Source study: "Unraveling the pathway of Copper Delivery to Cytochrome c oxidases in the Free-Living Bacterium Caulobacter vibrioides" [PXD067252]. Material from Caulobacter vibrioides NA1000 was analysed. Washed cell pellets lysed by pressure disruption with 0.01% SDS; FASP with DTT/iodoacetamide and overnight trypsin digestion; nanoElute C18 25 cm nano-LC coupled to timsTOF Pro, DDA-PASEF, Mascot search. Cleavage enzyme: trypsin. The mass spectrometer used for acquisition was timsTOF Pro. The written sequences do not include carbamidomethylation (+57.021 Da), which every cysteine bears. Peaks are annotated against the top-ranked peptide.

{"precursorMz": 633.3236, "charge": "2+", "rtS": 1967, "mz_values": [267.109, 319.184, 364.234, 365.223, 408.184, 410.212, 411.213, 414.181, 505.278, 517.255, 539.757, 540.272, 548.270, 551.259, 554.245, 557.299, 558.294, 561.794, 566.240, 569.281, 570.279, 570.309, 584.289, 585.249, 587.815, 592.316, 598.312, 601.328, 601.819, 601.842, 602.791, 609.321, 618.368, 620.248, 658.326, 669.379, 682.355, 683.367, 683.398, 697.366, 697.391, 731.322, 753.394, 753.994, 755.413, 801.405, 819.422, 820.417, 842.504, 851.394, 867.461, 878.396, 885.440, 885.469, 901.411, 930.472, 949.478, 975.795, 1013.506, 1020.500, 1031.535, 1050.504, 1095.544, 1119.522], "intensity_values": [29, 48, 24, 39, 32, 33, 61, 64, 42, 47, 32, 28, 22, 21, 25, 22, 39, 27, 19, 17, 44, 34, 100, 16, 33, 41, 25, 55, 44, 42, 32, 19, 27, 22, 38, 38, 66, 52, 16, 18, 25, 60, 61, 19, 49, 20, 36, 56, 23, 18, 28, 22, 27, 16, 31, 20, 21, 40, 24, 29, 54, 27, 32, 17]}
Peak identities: y3+ (365.223), y7++ (410.212), internal-FEH (414.181), y5-CH4SO+ (505.278), y9-NH3++ (539.757), y9++ (548.270), b10-H2O++ (551.259), y5+ (569.281), b5+ (584.289), precursor-CH4SO++ (601.328), a6+ (669.379), y6+ (682.355), b6+ (697.366), y7+ (819.422), b8+ (901.411), y9-CH4SO+ (1031.535), y9+ (1095.544), b10+ (1119.522)
Call: AVFEHLGM(ox)FAK (0.99)
Mods: oxidation on M8; Molecular formula: C59H88N14O15S; Theoretical neutral mass: 1264.6274 Da; Intensity explained: 33%; Cleavages seen: 6 of 10; Protein: TetR-family transcriptional regulator (CCNA_02287, A0A0H3CA16); Residues: 192-202; Organism: Caulobacter vibrioides; Precursor neutral mass: 1264.633 Da; Stretches of unproven order: A1-V2, F3-E4, G7-M8, F9-A10